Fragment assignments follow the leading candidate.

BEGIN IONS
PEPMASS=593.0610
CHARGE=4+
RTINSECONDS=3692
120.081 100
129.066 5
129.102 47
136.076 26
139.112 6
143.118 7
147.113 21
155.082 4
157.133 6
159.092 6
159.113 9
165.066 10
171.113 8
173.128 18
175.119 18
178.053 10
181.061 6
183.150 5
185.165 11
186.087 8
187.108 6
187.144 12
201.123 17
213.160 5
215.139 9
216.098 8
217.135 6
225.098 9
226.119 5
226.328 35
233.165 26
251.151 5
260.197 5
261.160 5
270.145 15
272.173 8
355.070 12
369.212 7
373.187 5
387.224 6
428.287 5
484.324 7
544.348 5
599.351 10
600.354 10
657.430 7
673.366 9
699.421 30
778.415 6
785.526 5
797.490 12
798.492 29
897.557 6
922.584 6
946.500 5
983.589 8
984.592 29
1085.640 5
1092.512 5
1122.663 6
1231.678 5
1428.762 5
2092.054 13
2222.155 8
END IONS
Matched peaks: F immonium (120.081), y1-H2O (129.102), a2 (233.165), y1 (147.113), y20 (2222.155), y6 (657.430), y10 (1122.663), y8 (922.584), y2 (260.197), y7 (785.526), y5 (544.348), b2 (261.160)
Sequence: FLQDHGSDSFLAEHKLLGNIK
Conf.: probable, 90%
Modifications: none
Calculated monoisotopic mass: 2368.2175 Da
Error: -1.1 ppm
Intensity explained: 31%
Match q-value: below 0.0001
Protein match: peptidylprolyl isomerase (Fkbp3, A0A8I6AGJ8)
Position in protein: 28-48
Neutral mass: 2368.215 Da
Apparently also in the isolation window: VTSVVVDIVPR (2+), giving y1 (175.119), b2 (201.123), y2 (272.173), b4 (387.224), y4 (484.324), y5 (599.351), y7 (797.490), y9 (983.589)

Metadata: Species: Rattus norvegicus. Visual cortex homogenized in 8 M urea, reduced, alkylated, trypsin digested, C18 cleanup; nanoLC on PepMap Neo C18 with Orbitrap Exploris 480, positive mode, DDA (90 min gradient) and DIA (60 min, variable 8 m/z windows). Recorded for this sample: strain: Brown Norway; material: visual cortex. The protease used was trypsin. Instrument: Orbitrap Exploris 480.